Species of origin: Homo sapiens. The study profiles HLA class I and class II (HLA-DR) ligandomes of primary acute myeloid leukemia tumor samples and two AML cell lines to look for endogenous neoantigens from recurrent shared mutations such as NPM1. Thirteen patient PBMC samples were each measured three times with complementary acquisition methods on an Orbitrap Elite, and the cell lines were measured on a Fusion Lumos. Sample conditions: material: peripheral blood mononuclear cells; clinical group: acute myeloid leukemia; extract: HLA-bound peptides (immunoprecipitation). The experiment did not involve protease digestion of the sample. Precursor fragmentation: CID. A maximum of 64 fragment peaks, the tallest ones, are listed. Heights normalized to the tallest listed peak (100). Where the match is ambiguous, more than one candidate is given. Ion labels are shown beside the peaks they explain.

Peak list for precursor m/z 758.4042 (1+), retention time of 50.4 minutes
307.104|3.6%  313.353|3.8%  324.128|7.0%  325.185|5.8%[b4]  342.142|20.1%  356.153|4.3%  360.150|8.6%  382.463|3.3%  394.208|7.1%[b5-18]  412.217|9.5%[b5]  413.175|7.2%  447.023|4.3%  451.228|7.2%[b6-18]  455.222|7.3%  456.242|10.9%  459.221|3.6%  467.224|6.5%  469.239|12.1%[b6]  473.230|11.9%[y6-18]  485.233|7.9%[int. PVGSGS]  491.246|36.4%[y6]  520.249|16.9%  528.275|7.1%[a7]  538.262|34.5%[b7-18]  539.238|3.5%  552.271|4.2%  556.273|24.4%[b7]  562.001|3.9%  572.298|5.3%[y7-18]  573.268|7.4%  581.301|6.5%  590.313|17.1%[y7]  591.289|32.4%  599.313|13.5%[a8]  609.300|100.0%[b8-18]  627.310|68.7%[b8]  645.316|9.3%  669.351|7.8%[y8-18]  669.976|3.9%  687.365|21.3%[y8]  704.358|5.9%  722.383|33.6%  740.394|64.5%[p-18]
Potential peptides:
  APVGSGSAL | 0.99
Modified residues: none | Theoretical neutral mass: 757.3970 Da | Explained intensity: 68% | Bond coverage: 8 of 8 | Protein: ETS-related transcription factor Elf-4 (ELF4, Q99607) | Location: 409-417 | Species: Homo sapiens | Neutral mass: 757.397 Da | Order not shown by the fragments: none